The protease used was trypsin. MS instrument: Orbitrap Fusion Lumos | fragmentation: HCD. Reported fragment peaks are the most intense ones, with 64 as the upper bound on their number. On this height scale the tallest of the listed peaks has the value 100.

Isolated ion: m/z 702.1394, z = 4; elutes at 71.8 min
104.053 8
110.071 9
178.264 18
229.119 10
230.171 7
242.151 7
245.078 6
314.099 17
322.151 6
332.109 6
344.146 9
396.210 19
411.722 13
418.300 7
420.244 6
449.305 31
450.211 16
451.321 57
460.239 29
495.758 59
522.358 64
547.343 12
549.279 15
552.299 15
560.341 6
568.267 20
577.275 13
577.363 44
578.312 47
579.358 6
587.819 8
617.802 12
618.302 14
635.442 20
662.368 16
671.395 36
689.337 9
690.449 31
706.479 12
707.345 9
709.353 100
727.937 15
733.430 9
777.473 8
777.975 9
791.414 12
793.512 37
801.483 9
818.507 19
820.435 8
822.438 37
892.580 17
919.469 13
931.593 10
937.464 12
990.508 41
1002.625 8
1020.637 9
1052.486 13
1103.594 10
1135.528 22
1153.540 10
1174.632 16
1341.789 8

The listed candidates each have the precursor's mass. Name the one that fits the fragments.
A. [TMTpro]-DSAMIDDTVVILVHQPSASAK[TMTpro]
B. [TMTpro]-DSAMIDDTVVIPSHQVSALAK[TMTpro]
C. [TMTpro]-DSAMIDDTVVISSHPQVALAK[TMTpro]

Answer: B

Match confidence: 0.99
Fragment matches: b4+ at 709.353, y2+ at 522.358, y1+ at 451.321, b3+ at 578.312, b5+ at 822.438, y5+ at 793.512, y10++ at 671.395, b8-H2O+ at 1135.528, y3+ at 635.442, internal DDT-H2O at 314.099, y6+ at 892.580, internal PSHQ at 450.211, internal PSHQV at 549.279, y11++ at 727.937, b7+ at 1052.486, y4+ at 706.479, b6+ at 937.464, b8+ at 1153.540, internal ID at 229.119, immonium H at 110.071, internal IDD at 344.146, y12++ M+1 at 777.975, y7+ at 1020.637, y12++ at 777.473, y10+ at 1341.789, y7-H2O+ at 1002.625, immonium M at 104.053, y8++ at 579.358, internal DDT at 332.109, b1+ at 420.244, internal PSH at 322.151